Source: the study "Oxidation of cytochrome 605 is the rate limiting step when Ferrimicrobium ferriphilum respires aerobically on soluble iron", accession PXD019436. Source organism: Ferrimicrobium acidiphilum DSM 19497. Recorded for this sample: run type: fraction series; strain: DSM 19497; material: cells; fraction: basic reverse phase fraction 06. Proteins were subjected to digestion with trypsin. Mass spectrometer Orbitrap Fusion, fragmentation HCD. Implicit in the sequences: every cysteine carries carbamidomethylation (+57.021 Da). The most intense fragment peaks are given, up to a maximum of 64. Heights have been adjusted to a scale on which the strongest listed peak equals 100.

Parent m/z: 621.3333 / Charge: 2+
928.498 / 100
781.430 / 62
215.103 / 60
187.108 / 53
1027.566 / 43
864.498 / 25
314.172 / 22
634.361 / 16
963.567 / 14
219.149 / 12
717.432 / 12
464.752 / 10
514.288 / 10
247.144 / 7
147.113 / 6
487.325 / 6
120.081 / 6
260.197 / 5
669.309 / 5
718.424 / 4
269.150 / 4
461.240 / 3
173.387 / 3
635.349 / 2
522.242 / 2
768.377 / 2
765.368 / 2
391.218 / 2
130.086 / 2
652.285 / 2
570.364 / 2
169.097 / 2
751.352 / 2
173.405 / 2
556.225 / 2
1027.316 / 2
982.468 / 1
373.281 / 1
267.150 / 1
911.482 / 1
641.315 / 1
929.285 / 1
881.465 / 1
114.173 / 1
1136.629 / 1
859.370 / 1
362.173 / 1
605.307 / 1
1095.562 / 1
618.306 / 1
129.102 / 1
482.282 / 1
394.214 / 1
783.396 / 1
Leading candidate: DVVFFM(+15.99)NLLK
Conf.: 99%
Not ruled out: -
Modifications: oxidation on M6
Error: -0.4 ppm
Matched intensity: 91%
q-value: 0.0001
Source protein: Bacterial extracellular solute-binding protein (FEAC_09250, A0A0D8FVB3)
Position in protein: 131-140
Species: Ferrimicrobium acidiphilum
Observed mass: 1240.652 Da
Residues whose order the peaks leave open: D1-V2
Fragment annotation: y1 at 147.113, y2 at 260.197, y3 at 373.281, y4 at 487.325, y5 at 634.361, y6 at 781.430, y6^2+ at 391.218, y7 at 928.498, y7^2+ at 464.752, y8 at 1027.566, y8^2+ at 514.288, b2 at 215.103, b3 at 314.172, b4 at 461.240, b8 at 982.468, b9 at 1095.562, y1-H2O at 129.102, y1-NH3 at 130.086, y5-CH4SO at 570.364, y6-CH4SO at 717.432, y7-CH4SO at 864.498, y8-CH4SO at 963.567, a2 at 187.108, internal VF-CO at 219.149, internal VF at 247.144, internal VFF at 394.214, internal FM(+15.99)NL at 522.242, internal FFM(+15.99)N at 556.225, imm. F at 120.081